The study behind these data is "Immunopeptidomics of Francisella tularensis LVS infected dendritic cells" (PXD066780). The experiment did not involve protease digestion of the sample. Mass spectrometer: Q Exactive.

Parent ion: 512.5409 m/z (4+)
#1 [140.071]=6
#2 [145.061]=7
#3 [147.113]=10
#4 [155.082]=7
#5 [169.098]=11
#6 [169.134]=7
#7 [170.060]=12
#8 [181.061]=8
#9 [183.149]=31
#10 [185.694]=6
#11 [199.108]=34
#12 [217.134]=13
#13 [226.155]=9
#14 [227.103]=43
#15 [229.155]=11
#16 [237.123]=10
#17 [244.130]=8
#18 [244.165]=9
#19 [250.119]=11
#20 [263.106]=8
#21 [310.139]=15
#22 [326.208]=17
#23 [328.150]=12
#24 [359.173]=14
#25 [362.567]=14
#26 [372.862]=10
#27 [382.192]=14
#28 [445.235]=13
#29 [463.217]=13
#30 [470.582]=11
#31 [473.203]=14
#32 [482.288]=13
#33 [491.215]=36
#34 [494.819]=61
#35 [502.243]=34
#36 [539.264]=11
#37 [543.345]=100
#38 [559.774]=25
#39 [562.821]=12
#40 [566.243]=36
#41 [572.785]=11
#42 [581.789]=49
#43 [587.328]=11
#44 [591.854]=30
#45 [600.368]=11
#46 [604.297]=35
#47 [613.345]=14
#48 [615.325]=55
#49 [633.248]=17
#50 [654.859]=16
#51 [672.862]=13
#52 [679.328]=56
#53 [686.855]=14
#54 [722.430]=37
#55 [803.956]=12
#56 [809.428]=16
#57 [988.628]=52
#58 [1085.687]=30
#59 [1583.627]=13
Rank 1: IPETYPFNPPKVRFITK, probability 90%
Elemental formula: C99H151N23O24; Theoretical neutral mass: 2046.1302 Da; Neutral mass: 2046.134 Da; Order taken from the database: I1-T4, P6-F7, P10-T16
Matched peaks: 543.345 (y9(2+)); 494.819 (y8(2+)); 988.628 (y8); 722.430 (y12(2+)); 491.215 (internal-PETY); 604.297 (b5); 183.149 (a2); 1085.687 (y9); 591.854 (y10-NH3(2+)); 310.139 (internal-PET-H2O); 359.173 (internal-PFN); 362.567 (y9(3+)); 803.956 (y13(2+)); 328.150 (internal-PET); 600.368 (y10(2+)); 147.113 (y1)